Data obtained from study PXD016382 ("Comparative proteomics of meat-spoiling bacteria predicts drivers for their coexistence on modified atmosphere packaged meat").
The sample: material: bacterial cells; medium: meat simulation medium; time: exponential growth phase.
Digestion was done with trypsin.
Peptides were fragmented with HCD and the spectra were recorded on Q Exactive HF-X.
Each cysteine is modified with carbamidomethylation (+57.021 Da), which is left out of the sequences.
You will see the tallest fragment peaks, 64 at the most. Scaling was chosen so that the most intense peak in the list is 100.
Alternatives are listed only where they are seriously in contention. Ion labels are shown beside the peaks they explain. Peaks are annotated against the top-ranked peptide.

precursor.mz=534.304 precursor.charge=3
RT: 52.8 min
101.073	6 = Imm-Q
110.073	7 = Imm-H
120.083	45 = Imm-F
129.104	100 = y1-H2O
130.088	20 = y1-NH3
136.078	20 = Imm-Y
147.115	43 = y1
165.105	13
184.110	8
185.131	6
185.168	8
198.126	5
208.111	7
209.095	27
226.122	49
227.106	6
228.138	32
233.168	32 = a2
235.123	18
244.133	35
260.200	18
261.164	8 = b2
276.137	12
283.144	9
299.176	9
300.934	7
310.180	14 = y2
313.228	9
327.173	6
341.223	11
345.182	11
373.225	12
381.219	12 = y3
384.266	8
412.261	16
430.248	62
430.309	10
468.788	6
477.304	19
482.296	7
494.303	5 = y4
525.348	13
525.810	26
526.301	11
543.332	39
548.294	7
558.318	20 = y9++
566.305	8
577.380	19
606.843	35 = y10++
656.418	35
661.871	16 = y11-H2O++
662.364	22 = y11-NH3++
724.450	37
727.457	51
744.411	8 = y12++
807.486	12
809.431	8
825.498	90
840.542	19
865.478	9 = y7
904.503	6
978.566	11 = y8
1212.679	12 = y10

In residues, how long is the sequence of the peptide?
Length: 13 residues.

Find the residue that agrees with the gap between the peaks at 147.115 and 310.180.
The separation is 163.065, consistent with tyrosine (Y) at residue mass 163.063.

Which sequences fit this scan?
1) IFQPHLEEIIAYK - confident, 99%
Likely also present: AGVIALLGPTR/2 at m/z 534.34, with b3 228.138, b4 341.223, y3 373.225, b5 412.261, y4 430.248, b6 525.348, y5 543.332, y6 656.418, y7 727.457, y8 840.542